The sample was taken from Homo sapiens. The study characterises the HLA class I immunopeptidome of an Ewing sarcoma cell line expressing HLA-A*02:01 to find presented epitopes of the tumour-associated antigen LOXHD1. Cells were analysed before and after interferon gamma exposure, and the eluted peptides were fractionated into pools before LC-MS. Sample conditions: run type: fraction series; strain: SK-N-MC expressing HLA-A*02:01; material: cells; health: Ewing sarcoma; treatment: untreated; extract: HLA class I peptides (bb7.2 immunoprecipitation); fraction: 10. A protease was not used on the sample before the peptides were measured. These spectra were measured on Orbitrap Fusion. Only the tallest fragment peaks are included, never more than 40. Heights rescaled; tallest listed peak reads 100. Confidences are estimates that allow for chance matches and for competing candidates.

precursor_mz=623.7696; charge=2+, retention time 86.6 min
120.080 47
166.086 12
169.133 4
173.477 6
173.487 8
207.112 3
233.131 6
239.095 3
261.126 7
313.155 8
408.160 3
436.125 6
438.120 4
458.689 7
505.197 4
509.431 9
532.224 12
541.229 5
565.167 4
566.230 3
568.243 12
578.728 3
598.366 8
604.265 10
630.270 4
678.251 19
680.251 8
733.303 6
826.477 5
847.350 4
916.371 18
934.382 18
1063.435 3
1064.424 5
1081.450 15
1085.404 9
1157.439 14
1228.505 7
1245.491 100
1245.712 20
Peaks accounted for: y1 = 166.086, y2 = 313.155, b2 = 261.126, b4 = 505.197, b5 = 604.265, b6 = 733.303, b7 = 847.350, b8 = 934.382, b9 = 1081.450, b8-H2O = 916.371, b9-H2O = 1063.435, b9-NH3 = 1064.424, a2 = 233.131, imm(F) = 120.080
Candidates:
1. LM(+15.99)EDVENSFF, probability 99%
Mods: oxidation on M2 | Formula: C55H79N11O20S | Monoisotopic mass: 1245.5224 Da | Error: +1.8 ppm | Cleavages seen: 7 of 9 | Protein: Palmitoyl-protein thioesterase 1 (PPT1, P50897) | Residues: 76-85 | Species: Homo sapiens | Stretches of unproven order: L1-M2, E3-D4